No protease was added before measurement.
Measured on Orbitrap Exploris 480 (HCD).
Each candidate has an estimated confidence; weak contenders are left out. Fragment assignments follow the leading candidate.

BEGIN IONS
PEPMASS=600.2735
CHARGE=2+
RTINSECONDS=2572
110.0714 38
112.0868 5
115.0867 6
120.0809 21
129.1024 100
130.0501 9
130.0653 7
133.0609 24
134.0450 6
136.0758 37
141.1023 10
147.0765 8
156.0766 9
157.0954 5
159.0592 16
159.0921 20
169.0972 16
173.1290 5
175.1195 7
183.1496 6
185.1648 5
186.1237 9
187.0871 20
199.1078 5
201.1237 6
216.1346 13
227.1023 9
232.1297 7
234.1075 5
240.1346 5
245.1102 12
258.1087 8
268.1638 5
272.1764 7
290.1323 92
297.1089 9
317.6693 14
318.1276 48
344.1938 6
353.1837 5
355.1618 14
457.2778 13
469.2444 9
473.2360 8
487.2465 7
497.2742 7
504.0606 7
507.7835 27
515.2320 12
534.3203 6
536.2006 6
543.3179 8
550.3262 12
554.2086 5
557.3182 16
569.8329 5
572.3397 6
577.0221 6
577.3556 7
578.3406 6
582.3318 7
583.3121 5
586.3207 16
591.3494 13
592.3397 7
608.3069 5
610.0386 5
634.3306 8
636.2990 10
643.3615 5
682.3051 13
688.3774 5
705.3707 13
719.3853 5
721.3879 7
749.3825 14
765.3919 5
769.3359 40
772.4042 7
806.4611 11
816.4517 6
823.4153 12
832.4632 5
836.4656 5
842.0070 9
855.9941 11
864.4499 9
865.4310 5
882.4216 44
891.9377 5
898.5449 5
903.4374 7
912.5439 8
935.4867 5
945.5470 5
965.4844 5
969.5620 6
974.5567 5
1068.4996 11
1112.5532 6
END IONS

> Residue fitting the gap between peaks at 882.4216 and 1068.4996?
The spacing of 186.0780 matches tryptophan (W), whose residue mass is 186.0793.

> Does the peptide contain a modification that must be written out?
Negative.

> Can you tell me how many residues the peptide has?
The peptide has 9 residues.

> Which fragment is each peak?
134.0450 y1, 297.1089 y2, 554.2086 y4, 682.3051 y5, 769.3359 y6, 882.4216 y7, 1068.4996 y8, 318.1276 b2, 903.4374 b7, 536.2006 y4-H2O, 290.1323 a2, 344.1938 internal-SKQ, 457.2778 internal-ISKQ, 473.2360 internal-SKQE, 136.0758 Imm-Y, 159.0921 Imm-W

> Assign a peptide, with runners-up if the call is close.
MWISKQEYD, 0.99